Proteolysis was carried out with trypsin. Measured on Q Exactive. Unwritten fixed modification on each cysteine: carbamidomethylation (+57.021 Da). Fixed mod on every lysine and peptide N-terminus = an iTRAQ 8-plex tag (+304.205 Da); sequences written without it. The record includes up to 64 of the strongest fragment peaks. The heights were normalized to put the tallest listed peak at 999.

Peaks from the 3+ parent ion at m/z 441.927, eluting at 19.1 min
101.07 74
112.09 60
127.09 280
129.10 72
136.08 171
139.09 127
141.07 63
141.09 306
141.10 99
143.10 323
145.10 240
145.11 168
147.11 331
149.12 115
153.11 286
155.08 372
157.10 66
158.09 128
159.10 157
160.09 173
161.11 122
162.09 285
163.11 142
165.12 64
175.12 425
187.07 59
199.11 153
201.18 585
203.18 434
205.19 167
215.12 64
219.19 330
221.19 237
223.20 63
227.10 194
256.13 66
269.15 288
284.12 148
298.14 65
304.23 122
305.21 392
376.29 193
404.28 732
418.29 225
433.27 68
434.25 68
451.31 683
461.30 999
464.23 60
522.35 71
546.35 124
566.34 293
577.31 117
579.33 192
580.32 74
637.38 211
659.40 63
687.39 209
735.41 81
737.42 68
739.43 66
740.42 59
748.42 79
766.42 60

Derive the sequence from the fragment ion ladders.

Given a precursor m/z of 441.927 and a charge of 3+, the neutral mass equals 1322.759 Da.

The y series is read from the C-terminus and starts from water plus a proton (19.018):
y1 451.31: +432.29 = K(+304.21)
y2 566.34: +115.03 = D
y3 637.38: +71.04 = A
y4 766.42: +129.04 = E
Spacing between the final y ion and MH+: 557.35 = a gap that could be P + R, after taking off the terminal +304.21

Reading from the N-terminal end, the b series starts at a proton (1.007):
b1 404.28: +403.27 = V with the terminal +304.21
b2 461.30: +57.02 = G
b4 687.39: +226.09 = a gap that could be E + P
Interval from the last b ion to the full peptide (MH+ less H2O): 618.37 = a gap that could be K(+304.21) + W

Given the precursor mass, the b ion at 461.30 and the y ion at 766.42 break bonds that are 97.05 apart: P

Record: peptide VGPEADK, matched; mass 1322.766 Da, calculated.

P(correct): 99%
Fragment annotation: 451.31 -> y1, 566.34 -> y2, 637.38 -> y3, 766.42 -> y4, 404.28 -> b1, 461.30 -> b2, 687.39 -> b4, 748.42 -> y4-H2O, 740.42 -> b5-H2O, 376.29 -> a1, 659.40 -> a4, 284.12 -> GPE internal, 305.21 -> intact tag